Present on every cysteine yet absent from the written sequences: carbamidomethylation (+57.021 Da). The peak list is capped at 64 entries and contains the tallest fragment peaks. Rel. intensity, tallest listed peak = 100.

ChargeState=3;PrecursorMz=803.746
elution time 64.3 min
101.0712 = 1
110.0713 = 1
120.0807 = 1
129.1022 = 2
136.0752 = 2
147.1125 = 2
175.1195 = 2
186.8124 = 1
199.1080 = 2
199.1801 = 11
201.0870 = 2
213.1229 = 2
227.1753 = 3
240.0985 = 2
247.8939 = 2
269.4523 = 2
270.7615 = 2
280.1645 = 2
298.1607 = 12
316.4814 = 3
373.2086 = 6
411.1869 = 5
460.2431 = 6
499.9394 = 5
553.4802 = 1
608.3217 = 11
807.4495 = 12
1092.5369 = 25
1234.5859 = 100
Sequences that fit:
#1 LISDTFEQLKPGLSSFADSPEK (confidence 60%)
Measured neutral mass: 2408.216 Da
Labelled peaks:
101.0712  imm. Q
120.0807  imm. F
129.1022  y1-H2O+
147.1125  y1+
199.1801  a2+
227.1753  b2+
373.2086  y3+
460.2431  y4+
1234.5859  y12+

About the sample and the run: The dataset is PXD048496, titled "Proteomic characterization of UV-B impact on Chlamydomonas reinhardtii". Source species: Chlamydomonas reinhardtii. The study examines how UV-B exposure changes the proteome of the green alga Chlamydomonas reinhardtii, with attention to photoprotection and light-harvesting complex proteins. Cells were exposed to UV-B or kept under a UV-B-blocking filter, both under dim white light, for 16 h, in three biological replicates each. Conditions of this sample: material: cells, membrane-enriched pellet; treatment: control (UV-B blocked); time: 16 h; medium: High Salt Medium. The protein sample was treated with trypsin for digestion. Instrument | Q Exactive HF.